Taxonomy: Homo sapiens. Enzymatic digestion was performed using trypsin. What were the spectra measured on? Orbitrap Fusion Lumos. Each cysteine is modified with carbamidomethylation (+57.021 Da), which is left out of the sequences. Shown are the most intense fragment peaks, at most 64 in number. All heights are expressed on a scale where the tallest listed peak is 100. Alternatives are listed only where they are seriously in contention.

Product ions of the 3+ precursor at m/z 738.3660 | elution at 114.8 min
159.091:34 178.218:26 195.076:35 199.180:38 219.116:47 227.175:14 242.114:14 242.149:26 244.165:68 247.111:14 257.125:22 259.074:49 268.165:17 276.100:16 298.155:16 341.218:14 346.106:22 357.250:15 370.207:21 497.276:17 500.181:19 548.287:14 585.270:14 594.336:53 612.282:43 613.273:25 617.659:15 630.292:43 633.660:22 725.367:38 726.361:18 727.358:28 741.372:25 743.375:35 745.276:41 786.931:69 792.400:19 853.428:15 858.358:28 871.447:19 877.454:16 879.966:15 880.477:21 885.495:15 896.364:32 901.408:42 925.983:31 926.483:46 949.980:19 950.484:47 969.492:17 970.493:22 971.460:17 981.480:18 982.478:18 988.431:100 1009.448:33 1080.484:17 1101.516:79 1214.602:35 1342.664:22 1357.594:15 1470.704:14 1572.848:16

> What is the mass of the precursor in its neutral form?
The expression (m/z − 1.00728) × 3 evaluates to 2212.076 Da.

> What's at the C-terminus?
K, lysine.

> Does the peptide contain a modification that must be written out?
The answer is yes: oxidation on M2.

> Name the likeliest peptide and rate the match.
1. QM(ox)SPGIIQQLLSCSCHLPK (confidence 99%)

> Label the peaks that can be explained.
- y8, 988.43
- y9, 1101.52
- y2, 244.17
- b2-NH3, 259.07
- y16^2 iso1, 926.48
- b6, 630.29
- b6-H2O, 612.28
- y7, 901.41
- internal II-CO, 199.18
- b7-H2O, 725.37
- y10, 1214.60
- b7, 743.38
- y16^2, 925.98
- y12-NH3^2, 727.36
- internal IQ, 242.15
- b6-NH3, 613.27
- y6, 741.37
- b3-NH3, 346.11
- internal QQ, 257.13
- y11, 1342.66
- internal IQQ, 370.21
- b5-NH3, 500.18
- y13^2, 792.40
- b8, 871.45
- b9-NH3, 982.48
- b9-H2O, 981.48
- y17^2, 969.49
- internal PGI, 268.17
- b2, 276.10
- y15^2, 877.45
- b8-H2O, 853.43
- y16^3, 617.66
- y3, 357.25
- internal SPG, 242.11
- y12, 1470.70
- internal II, 227.18